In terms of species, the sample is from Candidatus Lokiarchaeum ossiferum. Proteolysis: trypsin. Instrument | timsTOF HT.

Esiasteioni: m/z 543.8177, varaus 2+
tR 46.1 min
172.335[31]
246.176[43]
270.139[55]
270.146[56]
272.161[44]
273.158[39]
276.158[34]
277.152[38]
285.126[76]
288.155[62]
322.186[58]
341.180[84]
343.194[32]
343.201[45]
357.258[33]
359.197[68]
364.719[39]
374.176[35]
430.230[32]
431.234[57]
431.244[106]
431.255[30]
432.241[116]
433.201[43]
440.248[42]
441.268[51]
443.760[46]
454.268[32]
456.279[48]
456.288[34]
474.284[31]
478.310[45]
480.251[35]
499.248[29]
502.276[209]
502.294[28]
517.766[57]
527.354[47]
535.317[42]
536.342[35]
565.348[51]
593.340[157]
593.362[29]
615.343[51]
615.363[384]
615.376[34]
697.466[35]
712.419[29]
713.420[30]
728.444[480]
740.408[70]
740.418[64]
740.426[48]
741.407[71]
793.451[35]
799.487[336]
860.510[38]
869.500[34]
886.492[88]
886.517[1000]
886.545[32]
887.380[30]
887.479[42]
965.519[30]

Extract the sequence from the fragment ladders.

The precursor, m/z 543.8177 with charge state 2+, has neutral mass 1085.621 Da.

y series, reading in from the C-terminus, initial value water plus a proton (19.018):
y? 431.244: +412.226 = a stretch that the mass alone does not identify
y? 502.276: +71.032 = A
y? 615.363: +113.087 = L/I
y? 728.444: +113.081 = L/I
y? 799.487: +71.043 = A
y? 886.517: +87.030 = S
The last y ion falls 200.11 short of MH+, which corresponds to a gap that may be L/I + S, or T + V (this step gives no order)

b ions, from the N-terminus, starting at a proton (1.007):
b? 288.155: +287.148 = a gap that may be M + R (this step gives no order)
b? 359.197: +71.042 = A
b? 793.451: +434.254 = a stretch that the mass alone does not identify
From the end of the b ladder to the whole peptide (MH+, less water): 275.17 = a gap that may be F + K (this step gives no order)

Given the precursor mass, the b ion at 793.451 and the y ion at 431.244 break bonds that are 137.06 apart: H

Combined: <gap 200.11>SALLAH<gap 275.17>. These steps give only the mass of each gap. L = Leu or Ile.

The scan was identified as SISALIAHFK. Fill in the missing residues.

SI weighs 200.116, for the gap of 200.11.
FK weighs 275.163, for the gap of 275.17.
Whole peptide: calculated 1085.623 Da, measured 1085.621.

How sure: 99%
Peak identities: b3-H2O at 270.146 | int ISA at 272.161 | y2-NH3 at 277.152 | b3 at 288.155 | int IAH at 322.186 | b4-H2O at 341.180 | b4 at 359.197 | y3 at 431.244 | y8++ at 443.760 | b5-H2O at 454.268 | y4 at 502.276 | y5 at 615.363 | y6 at 728.444 | b8 at 793.451 | y7 at 799.487 | y8-NH3 at 869.500 | y8 at 886.517